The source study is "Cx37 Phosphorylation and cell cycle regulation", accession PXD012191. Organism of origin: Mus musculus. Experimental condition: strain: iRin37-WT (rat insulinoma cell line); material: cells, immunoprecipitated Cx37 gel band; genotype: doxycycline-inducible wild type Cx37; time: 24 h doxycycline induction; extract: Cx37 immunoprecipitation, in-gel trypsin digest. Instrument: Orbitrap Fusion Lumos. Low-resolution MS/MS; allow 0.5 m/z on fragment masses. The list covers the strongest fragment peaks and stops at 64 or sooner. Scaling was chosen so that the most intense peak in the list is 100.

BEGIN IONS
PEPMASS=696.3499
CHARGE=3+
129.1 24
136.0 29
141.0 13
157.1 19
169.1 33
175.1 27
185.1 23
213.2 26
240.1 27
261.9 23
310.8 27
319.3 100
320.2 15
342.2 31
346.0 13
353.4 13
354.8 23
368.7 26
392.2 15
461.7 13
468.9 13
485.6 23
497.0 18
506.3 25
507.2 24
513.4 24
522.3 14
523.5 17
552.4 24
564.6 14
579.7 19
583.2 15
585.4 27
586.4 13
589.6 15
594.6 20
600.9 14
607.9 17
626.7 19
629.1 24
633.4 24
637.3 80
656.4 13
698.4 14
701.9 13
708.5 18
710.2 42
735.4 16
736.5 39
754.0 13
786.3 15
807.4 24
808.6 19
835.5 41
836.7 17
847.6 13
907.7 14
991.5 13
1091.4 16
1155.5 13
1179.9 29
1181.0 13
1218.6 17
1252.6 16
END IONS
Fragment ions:
- y4, 552.4
- y6, 708.5
- y6^2, 354.8
- y8, 907.7
- y10, 1155.5
- y11, 1252.6
- b4, 522.3
- b4^2, 261.9
- b5, 637.3
- b5^2, 319.3
- b6, 736.5
- b6^2, 368.7
- b7, 835.5
- y5-H2O, 633.4
- b13-H2O^2, 710.2
- immonium Y, 136.0
Leading candidate: NRHNDVVPTM(+15.99)AQGVIEYK
Est. probability: 75%
Other candidates: NRHNDVVPTM(+15.99)AQGVLEYK (confidence 20%)
I/L variants: identical fragment masses.
Measured neutral mass: 2086.028 Da